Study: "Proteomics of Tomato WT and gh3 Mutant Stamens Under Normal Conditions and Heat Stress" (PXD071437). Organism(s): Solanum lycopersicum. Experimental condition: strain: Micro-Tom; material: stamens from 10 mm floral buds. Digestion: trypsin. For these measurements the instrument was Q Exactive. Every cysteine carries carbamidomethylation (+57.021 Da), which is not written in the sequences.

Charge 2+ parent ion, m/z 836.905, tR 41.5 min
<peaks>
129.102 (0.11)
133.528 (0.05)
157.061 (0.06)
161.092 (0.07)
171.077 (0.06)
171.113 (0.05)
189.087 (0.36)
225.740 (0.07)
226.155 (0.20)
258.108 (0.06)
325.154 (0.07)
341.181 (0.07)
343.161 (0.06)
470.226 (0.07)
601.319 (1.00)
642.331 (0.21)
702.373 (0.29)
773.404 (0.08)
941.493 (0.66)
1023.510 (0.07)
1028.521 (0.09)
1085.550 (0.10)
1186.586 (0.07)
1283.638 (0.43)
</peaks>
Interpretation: TSSNPTGSPAATPKDEL, 0.99
Modifications: none
Theoretical neutral mass: 1671.7952 Da
Explained intensity: 89%
Cleavages seen: 9 of 16
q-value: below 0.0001
Precursor neutral mass: 1671.795 Da
Order not shown by the fragments: T1-S2, S3-N4, P9-A10, P13-L17
Ions assigned:
  601.319 y5
  702.373 y6
  773.404 y7
  941.493 y9
  1028.521 y10
  1085.550 y11
  1186.586 y12
  1283.638 y13
  642.331 y13^2
  189.087 b2
  171.077 b2-H2O
  258.108 b3-H2O
  161.092 a2
  226.155 internal-PK
  341.181 internal-PKD
  343.161 internal-PTGS
  470.226 internal-PKDE